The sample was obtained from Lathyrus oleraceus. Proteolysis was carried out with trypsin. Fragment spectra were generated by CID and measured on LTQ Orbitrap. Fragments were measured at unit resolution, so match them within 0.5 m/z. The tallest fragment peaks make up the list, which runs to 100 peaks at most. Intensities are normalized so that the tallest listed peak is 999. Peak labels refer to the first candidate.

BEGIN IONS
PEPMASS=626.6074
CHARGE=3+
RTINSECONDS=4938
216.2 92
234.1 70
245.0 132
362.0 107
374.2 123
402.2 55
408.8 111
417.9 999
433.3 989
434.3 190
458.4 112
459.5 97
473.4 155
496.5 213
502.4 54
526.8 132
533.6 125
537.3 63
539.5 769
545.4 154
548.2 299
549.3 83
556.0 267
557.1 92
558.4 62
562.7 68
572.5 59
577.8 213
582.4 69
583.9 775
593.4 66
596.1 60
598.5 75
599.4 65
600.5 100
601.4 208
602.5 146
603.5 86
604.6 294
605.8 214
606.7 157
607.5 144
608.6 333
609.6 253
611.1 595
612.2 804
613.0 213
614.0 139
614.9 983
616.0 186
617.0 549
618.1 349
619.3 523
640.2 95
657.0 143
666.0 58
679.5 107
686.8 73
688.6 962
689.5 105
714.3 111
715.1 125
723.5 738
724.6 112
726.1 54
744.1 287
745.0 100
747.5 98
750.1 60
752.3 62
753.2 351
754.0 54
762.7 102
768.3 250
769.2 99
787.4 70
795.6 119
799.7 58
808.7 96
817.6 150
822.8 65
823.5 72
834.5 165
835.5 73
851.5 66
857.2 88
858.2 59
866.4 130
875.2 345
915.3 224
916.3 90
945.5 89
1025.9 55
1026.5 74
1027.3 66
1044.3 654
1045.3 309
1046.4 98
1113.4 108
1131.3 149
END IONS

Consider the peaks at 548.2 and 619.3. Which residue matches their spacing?
They sit 71.1 apart, and that matches alanine (A) (residue mass 71.0).

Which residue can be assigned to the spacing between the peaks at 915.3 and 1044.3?
The gap amounts to 129.0; the matching residue is glutamate (E) at residue mass 129.0.

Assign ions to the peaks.
y2 +SK (234.1), y5 +AGA (433.3), y6 +D (548.2), y7 +A (619.3), y9 +SK (834.5), y9++ (417.9), y11++ +FE (556.0), y13++ +HQ (688.6), y14++ +E (753.2), y15++ +E (817.6), y16++ +D (875.2), y16+++ (583.9), b2 +[+42.0106]-SD (245.0), b5 +EEH (640.2), b6 +Q (768.3), b7 +F (915.3), b7++ (458.4), b8 +E (1044.3), b11++ +SKA (666.0), b12++ +D (723.5), b14++ +AG (787.4), b15++ +A (822.8), y2-H2O (216.2), b9-H2O (1113.4), b12-H2O++ (714.3), a5 (612.2), b3 or y8++ (374.2), y5 M+1 (434.3), y6 M+1 (549.3), b6 M+1 (769.2), y9 M+1 (835.5), b7 M+1 (916.3), b8 M+1 (1045.3)

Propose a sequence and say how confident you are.
[+42.0106]-SDEEHQFESKADAGASK
Reliability: 99%

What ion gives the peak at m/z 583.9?
It is y16+++ at m/z 583.9: the last 16 residues (DEEHQFESKADAGASK), charge 3+.

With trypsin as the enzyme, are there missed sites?
1 found, after K10.

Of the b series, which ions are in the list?
b2, b5, b6, b7, b8, b11, b12, b14 and b15.

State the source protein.
Eukaryotic translation initiation factor 5A (KIW84_041609, A0A9D4XAK2, Pisum sativum), residues 2 to 18.